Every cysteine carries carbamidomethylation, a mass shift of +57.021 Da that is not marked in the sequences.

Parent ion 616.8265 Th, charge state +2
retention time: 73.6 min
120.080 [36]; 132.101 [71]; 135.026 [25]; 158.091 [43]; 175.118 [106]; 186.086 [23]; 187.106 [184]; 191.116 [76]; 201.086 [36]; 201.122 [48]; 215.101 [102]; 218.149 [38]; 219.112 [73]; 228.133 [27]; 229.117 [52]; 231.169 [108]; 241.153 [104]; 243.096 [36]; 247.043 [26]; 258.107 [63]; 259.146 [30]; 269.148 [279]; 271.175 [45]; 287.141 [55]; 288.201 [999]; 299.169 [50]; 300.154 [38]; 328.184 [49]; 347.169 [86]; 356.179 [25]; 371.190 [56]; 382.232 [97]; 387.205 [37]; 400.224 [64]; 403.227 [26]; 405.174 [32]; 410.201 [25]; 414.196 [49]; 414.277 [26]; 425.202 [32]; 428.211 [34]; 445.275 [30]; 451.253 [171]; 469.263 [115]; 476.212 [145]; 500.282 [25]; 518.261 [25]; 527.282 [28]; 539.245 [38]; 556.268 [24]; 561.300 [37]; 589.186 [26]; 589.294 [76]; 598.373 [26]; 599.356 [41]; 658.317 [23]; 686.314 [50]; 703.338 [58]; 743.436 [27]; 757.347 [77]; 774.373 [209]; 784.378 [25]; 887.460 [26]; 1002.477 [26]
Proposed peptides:
1. AFQELNAIDVL, 99%
Mods: none
Elemental formula: C56H89N13O18
Calculated monoisotopic mass: 1231.6449 Da
Error: -5.2 ppm
Share of listed intensity explained: 31%
Observed mass: 1231.638 Da
Identified fragments: 120.08: F immonium, 132.10: y1, 191.12: a2, 219.11: b2, 231.17: y2, 299.17: internal LNA, 300.15: internal AID, 328.18: y3-H2O, 347.17: b3, 371.19: internal QEL, 405.17: internal FQE, 414.20: internal NAID, 428.21: internal ELNA, 476.21: b4, 518.26: internal FQEL, 561.30: a5, 589.29: b5, 686.31: b6-NH3, 703.34: b6, 757.35: b7-NH3, 774.37: b7, 887.46: b8, 1002.48: b9

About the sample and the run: Protease for the digest: trypsin. For these measurements the instrument was Orbitrap Fusion Lumos and fragmentation was done by HCD.